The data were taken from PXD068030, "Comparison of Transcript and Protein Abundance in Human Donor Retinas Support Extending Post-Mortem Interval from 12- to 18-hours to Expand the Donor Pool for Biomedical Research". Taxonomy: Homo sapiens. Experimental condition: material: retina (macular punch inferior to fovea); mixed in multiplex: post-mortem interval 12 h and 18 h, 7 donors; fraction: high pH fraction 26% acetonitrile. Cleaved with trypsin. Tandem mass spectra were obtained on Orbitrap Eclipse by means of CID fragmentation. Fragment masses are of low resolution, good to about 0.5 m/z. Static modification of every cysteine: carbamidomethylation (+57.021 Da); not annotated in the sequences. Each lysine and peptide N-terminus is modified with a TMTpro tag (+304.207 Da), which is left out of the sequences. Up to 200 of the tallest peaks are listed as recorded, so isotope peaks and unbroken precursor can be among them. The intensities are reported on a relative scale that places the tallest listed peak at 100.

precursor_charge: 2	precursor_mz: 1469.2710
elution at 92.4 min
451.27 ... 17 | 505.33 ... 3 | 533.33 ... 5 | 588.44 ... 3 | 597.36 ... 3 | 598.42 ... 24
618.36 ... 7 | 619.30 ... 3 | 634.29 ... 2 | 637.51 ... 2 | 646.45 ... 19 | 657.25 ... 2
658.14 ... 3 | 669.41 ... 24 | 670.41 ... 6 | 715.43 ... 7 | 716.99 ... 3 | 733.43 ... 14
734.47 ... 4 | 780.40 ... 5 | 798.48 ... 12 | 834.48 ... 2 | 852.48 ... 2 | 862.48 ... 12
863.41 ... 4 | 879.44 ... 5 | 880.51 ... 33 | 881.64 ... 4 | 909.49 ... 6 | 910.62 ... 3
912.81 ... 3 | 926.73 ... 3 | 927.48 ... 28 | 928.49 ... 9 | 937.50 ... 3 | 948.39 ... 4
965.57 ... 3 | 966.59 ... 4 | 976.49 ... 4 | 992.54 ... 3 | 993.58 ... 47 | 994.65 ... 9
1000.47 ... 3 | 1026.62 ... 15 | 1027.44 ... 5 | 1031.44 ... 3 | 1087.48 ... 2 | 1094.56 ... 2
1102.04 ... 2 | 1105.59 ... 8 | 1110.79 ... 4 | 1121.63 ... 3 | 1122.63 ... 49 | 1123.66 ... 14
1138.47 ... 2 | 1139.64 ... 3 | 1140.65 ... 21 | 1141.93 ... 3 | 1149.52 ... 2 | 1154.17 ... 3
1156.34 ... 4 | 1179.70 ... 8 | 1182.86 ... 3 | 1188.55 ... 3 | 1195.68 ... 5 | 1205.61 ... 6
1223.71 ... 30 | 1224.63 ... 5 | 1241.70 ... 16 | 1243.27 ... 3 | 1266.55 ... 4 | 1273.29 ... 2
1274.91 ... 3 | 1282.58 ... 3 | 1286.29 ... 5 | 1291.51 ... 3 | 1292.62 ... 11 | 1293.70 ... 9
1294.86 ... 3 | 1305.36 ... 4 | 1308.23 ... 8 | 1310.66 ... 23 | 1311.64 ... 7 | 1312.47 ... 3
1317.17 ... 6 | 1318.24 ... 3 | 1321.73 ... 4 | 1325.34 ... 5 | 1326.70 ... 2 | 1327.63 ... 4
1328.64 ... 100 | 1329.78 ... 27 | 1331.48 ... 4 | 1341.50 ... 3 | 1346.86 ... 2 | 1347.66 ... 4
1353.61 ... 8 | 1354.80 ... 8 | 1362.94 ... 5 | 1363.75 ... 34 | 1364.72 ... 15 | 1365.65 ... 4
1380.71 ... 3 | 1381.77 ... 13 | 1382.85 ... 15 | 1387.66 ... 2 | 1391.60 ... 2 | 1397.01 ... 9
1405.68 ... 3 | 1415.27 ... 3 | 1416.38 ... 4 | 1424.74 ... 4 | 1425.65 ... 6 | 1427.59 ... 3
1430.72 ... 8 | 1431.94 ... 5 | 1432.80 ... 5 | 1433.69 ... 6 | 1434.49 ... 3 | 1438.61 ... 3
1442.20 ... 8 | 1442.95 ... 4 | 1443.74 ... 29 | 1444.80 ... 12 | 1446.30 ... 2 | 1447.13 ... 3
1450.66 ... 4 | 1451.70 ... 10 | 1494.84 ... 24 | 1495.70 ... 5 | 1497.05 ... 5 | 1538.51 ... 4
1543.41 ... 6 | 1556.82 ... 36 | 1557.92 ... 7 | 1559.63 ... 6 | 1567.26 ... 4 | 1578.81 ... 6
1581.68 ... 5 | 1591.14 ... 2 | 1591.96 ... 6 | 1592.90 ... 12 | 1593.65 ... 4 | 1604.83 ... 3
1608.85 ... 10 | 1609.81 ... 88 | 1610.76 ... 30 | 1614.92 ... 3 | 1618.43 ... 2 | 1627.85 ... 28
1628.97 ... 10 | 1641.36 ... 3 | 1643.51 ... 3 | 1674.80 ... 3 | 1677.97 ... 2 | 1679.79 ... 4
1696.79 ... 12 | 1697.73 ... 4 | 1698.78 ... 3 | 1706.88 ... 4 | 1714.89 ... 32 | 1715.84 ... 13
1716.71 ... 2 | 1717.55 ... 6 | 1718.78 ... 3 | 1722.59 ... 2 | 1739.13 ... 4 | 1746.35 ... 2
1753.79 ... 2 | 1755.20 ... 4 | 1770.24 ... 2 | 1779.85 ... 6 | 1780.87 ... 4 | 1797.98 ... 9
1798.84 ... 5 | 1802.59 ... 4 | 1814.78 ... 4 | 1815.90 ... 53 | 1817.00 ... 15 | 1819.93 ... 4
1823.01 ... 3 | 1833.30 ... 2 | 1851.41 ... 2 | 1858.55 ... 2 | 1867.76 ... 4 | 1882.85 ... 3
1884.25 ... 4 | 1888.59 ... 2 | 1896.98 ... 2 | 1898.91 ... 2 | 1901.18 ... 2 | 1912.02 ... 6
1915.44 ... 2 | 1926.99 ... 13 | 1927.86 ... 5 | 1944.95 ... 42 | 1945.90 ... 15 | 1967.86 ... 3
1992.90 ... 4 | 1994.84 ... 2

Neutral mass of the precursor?
That works out to 2936.527 Da: (m/z − 1.00728) × 2.

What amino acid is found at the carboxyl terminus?
K, that is, lysine.

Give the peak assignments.
1328.64 y9+, 1609.81 b12+, 1815.90 y14+, 1122.63 b7+, 993.58 b6+, 1944.95 y15+, 1556.82 y11+, 1363.75 b10-H2O+, 880.51 b5+, 1714.89 y13+, 1610.76 b12+ 13C, 1223.71 b8+, 1443.74 y10+, 1627.85 y12+, 927.48 y5+, 1329.78 y9+ 13C, 669.41 y3+, 598.42 y2+, 1494.84 b11+, 1310.66 b9+, 1140.65 y7+, 646.45 b3+, 451.27 y1+, 1241.70 y8+, 1945.90 y15+ 13C, 1026.62 y6+, 1817.00 y14+ 13C, 1123.66 b7+ 13C, 733.43 b4+, 1381.77 b10+, 1715.84 y13+ 13C, 1926.99 y15-H2O+, 1696.79 b13+, 862.48 b5-H2O+, 798.48 y4+, 1444.80 y10+ 13C, 1592.90 b12-NH3+, 1292.62 b9-H2O+, 1628.97 y12+ 13C, 1797.98 b14+, 928.49 y5+ 13C, 994.65 b6+ 13C, 1105.59 b7-NH3+, 715.43 b4-H2O+, 618.36 a3+, 1557.92 y11+ 13C, 670.41 y3+ 13C, 1912.02 b15+, 909.49 y5-H2O+, 1205.61 b8-H2O+, 1027.44 y6+ 13C, 1195.68 a8+, 1495.70 b11+ 13C, 533.33 b2+, 1697.73 b13+ 13C, 881.64 b5+ 13C, 976.49 b6-NH3+, 734.47 b4+ 13C, 910.62 y5-H2O+ 13C, 965.57 a6+, 505.33 a2+, 852.48 a5+

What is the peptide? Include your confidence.
NNLSFIETSALDSTNVEEAFK, 99%

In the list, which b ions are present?
b2, b3, b4, b5, b6, b7, b8, b9, b10, b11, b12, b13, b14 and b15.

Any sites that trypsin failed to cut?
Count: 0.